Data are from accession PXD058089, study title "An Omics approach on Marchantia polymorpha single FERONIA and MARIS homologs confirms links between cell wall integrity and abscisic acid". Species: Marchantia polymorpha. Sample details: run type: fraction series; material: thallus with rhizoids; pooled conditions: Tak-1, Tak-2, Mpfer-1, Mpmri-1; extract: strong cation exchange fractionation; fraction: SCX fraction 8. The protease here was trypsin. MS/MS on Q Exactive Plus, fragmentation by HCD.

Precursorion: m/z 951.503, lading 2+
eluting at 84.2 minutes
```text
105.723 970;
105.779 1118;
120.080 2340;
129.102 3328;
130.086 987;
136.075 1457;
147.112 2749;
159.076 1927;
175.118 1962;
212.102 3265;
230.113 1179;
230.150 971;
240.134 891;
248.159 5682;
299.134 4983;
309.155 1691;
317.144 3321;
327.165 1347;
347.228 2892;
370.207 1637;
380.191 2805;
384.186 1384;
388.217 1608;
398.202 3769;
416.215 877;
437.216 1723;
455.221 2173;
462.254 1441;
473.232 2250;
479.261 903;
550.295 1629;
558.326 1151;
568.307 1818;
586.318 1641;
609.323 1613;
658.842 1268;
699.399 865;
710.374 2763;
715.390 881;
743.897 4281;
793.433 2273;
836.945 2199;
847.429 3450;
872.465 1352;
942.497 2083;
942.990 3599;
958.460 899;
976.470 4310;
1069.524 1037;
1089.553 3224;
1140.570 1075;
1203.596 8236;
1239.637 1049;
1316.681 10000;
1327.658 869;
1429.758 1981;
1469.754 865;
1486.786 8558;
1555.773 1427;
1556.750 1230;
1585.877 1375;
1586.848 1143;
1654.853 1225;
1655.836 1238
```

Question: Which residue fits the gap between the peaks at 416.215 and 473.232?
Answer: They sit 57.017 apart, and that matches glycine (G) (residue mass 57.021).

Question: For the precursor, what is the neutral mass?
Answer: Result 1900.991 Da; calc: (m/z − 1.00728) × 2.

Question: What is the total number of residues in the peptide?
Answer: The peptide is 18 residues long.

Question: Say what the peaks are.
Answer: y1 at 147.112 | y2 at 248.159 | y3 at 347.228 | y4 at 462.254 | y5 at 609.323 | y6 at 710.374 | y7 at 847.429 | y8 at 976.470 | y9 at 1089.553 | y10 at 1203.596 | y11 at 1316.681 | y11++ at 658.842 | y12 at 1429.758 | y12++ at 715.390 | y13 at 1486.786 | y13++ at 743.897 | y14++ at 793.433 | y15++ at 836.945 | y16++ at 872.465 | b2 at 159.076 | b3 at 230.113 | b4 at 317.144 | b5 at 416.215 | b6 at 473.232 | b7 at 586.318 | b8 at 699.399 | b15 at 1555.773 | b16 at 1654.853 | y1-H2O at 129.102 | y1-NH3 at 130.086 | y2-H2O at 230.150 | y8-H2O at 958.460 | y13-NH3 at 1469.754 | b3-H2O at 212.102 | b4-H2O at 299.134 | b5-H2O at 398.202 | b6-H2O at 455.221 | b7-H2O at 568.307 | a5 at 388.217 | a7 at 558.326 | prec-H2O++ at 942.497 | prec-NH3++ at 942.990 | int IEH at 380.191 | imm F at 120.080

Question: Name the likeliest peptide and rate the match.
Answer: {"ASASVGILNIEHTFDVTK": "almost certain"}

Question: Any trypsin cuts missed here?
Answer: None.